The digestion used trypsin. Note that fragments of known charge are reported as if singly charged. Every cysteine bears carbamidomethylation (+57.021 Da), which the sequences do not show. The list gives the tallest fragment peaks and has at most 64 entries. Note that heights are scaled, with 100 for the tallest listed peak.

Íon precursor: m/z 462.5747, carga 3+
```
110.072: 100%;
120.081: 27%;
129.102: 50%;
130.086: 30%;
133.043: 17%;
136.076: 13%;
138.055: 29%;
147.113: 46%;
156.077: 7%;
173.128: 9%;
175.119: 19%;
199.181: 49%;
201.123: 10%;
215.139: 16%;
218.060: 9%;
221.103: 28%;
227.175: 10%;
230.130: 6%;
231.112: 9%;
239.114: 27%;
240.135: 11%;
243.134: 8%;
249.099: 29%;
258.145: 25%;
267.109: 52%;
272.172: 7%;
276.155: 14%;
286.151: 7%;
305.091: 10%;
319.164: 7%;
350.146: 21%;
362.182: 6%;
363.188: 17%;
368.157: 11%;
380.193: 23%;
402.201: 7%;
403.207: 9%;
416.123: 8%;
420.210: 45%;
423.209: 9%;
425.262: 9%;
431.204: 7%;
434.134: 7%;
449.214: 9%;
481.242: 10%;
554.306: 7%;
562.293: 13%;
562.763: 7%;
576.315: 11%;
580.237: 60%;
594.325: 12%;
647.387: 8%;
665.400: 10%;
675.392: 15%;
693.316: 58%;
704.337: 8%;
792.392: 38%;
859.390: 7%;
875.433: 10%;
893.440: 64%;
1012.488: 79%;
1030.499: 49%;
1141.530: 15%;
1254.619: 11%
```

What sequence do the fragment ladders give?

Taking the precursor at m/z 462.5747 with its charge of 3+, we get a neutral mass of 1384.702 Da.

Beginning at water plus a proton (19.018), read the y ions from the C-terminus:
y1 147.113: +128.095 = K
y2 276.155: +129.042 = E
y3 363.188: +87.033 = S
y4 420.210: +57.022 = G
y5 580.237: +160.027 = C(+57.02)
y7 792.392: +212.155 = a gap that could be L/I + V
y8 893.440: +101.048 = T
y9 1030.499: +137.059 = H
Mass difference, last y ion to MH+: 355.21 = a gap, not read here

b ions: N-terminus first, starting mass one proton (1.007):
b2 227.175: +226.168 = tentatively L/I + L/I
b ion 594.325: +367.150 = a gap, not read here

Across the two ladders, b 227.175 to the complement of y 1030.499: 129.04 = E

Result: [226.168 Da]EHT[212.155 Da]CGSEK, incomplete where a mass is shown.

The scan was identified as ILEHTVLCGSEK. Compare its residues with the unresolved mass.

The gap of 226.168 is IL, calculated 226.168.
The gap of 212.155 is VL, calculated 212.152.
Whole peptide: calculated 1384.702 Da, measured 1384.702.

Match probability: 99%
Peak annotations:
mz,ion
110.072,immonium H
129.102,y1-H2O+
130.086,y1-NH3+
133.043,immonium C(cam)
147.113,y1+
173.128,int TV-CO
199.181,a2+
201.123,int TV
215.139,int LE-CO
218.060,int CG
221.103,int HT-H2O
227.175,b2+
239.114,int HT
243.134,int LE
249.099,int EH-H2O
258.145,y2-H2O+
267.109,int EH
276.155,y2+
305.091,int CGS
350.146,int EHT-H2O
362.182,int LEH-H2O
363.188,y3+
368.157,int EHT
380.193,int LEH
402.201,y4-H2O+
420.210,y4+
434.134,int CGSE
481.242,int LEHT
576.315,b5-H2O+
580.237,y5+
594.325,b5+
792.392,y7+
875.433,y8-H2O+
893.440,y8+
1012.488,y9-H2O+
1030.499,y9+
1141.530,y10-H2O+
1254.619,y11-H2O+